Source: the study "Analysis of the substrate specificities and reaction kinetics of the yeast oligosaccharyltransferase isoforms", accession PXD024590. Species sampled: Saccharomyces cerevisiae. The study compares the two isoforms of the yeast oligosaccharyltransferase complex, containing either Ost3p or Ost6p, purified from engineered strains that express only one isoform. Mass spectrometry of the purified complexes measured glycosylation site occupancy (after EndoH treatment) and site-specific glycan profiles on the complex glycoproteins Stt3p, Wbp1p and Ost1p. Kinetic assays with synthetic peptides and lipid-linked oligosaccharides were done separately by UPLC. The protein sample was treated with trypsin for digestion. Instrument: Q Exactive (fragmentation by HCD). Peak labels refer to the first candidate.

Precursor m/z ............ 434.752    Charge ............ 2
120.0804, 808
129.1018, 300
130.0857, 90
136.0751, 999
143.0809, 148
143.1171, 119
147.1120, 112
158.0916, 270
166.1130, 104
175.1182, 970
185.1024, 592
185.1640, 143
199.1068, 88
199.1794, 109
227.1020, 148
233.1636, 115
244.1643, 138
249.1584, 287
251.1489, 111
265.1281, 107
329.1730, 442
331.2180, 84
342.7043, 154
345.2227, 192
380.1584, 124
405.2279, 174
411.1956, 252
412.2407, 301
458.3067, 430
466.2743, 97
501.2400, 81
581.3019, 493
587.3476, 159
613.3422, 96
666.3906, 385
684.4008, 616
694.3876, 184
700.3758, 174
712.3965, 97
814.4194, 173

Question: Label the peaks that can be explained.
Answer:
- y1 +R, 175.1182
- y3 +GL, 345.2227
- y4 +L, 458.3067
- y5 +E, 587.3476
- y6 +P, 684.4008
- y6++, 342.7043
- b1 +[Formyl]-R, 185.1024
- b3 +PE, 411.1956
- b5 +LG, 581.3019
- b6 +L, 694.3876
- y1-NH3, 158.0916
- y6-H2O, 666.3906
- b2-NH3, 265.1281
- int PE-CO, 199.1068
- int PE, 227.1020

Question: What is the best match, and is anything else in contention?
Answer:
1. [Formyl]-RPELGLR, 90%